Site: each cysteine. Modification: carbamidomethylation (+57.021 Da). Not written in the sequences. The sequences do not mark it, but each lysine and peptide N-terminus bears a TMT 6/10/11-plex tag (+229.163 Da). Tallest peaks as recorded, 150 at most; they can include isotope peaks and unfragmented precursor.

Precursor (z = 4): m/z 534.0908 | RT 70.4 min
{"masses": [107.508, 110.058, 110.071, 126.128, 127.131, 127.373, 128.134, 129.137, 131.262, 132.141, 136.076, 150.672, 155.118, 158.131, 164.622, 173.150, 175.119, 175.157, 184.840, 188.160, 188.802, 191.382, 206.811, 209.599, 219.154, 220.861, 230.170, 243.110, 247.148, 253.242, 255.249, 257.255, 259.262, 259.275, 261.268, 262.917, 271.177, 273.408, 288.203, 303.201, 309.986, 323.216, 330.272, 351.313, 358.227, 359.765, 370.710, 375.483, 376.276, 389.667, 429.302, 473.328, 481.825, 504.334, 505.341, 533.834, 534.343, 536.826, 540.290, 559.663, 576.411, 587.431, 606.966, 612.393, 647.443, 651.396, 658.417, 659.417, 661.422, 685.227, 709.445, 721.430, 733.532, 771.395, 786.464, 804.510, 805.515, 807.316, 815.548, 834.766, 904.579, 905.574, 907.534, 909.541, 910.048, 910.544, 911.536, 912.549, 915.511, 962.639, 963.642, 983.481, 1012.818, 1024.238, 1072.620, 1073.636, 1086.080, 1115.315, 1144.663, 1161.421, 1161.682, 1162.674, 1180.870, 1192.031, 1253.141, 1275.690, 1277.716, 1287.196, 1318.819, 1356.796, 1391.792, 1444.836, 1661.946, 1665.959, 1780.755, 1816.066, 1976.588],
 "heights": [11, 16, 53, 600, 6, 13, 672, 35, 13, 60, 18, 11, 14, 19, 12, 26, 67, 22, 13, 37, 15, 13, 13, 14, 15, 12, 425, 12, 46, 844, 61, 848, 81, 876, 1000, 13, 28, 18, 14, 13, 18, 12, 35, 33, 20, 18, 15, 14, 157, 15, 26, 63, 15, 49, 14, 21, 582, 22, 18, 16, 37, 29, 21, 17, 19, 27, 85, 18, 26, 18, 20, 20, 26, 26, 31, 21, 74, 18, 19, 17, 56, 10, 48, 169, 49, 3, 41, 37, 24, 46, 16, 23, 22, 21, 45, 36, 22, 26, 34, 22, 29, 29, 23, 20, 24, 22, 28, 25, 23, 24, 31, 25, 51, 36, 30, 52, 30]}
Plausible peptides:
* KIDQEVGTAKK [0.90]
Modifications: only the fixed ones; Formula: C84[13C]16H173N19[15N]4O26; Mass error: +0.0 ppm; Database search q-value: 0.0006; Measured neutral mass: 2132.334 Da; Stretches of unproven order: I2-D3, Q4-E5, G7-A9
Fragment assignments: reporter ion at 126.128; reporter ion at 127.131; reporter ion at 128.134; reporter ion at 129.137; intact tag at 230.170; y1 at 376.276; y5²⁺ at 481.825; b5²⁺ at 536.826; b1 at 587.431; y8-NH3²⁺ at 651.396; y2 at 733.532; b3 at 815.548; y5 at 962.639; y5 iso1 at 963.642; b5 at 1072.620; y8 at 1318.819

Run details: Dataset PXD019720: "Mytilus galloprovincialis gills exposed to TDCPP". Sample source (organism): Mytilus galloprovincialis. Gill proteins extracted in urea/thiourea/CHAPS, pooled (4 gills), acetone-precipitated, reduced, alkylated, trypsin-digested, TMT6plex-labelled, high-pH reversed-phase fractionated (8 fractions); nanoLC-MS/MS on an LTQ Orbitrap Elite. The sample: run type: fraction series; material: gills; mixed conditions: control, solvent control (acetone) and TDCPP 10 µg/L at 7 and 28 days; extract: high pH reversed-phase peptide fraction; fraction: fraction 6. The peptides result from digestion with trypsin. Recorded on LTQ Orbitrap Elite.